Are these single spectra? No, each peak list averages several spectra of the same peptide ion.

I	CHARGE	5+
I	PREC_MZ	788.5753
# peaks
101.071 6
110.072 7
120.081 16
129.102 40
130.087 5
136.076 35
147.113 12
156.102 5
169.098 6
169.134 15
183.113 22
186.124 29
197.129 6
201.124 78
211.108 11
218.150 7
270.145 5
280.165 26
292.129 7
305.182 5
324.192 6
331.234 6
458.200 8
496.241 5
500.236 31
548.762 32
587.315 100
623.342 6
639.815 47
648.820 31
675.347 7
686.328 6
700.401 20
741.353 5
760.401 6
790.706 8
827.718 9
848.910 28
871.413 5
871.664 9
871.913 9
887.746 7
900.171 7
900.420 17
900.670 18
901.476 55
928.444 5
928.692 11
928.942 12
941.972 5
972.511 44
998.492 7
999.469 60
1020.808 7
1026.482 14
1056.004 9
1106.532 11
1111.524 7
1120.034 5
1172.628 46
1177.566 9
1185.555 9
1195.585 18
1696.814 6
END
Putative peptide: EVIDGYGKPATFYQMQDNGKPVEGHASQMHYELAK (prob. 90%)
Calculated monoisotopic mass: 3937.8404 Da; Matched intensity: 34%; Bonds covered: 15 of 34; Protein: Lipopolysaccharide export system protein LptA (lptA, P0ADV1); Position in protein: 84-118
Fragment matches: 101.071 [Q immonium] | 110.072 [H immonium] | 120.081 [F immonium] | 129.102 [y1-H2O] | 130.087 [y1-NH3] | 136.076 [Y immonium] | 147.113 [y1] | 201.124 [a2] | 211.108 [b2-H2O] | 218.150 [y2] | 270.145 [internal-PAT] | 324.192 [b3-H2O] | 331.234 [y3] | 496.241 [b5-H2O] | 623.342 [y5] | 686.328 [y12++] | 760.401 [y6] | 790.706 [y21+++] | 848.910 [y15++] | 887.746 [y23+++] | 998.492 [y18++] | 1026.482 [y27+++] | 1056.004 [y19++] | 1106.532 [y9] | 1111.524 [y20-NH3++] | 1120.034 [y20++] | 1177.566 [y10] | 1185.555 [y21++] | 1696.814 [y15]

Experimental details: The sample derives from Escherichia coli. Peptide fragmentation: HCD.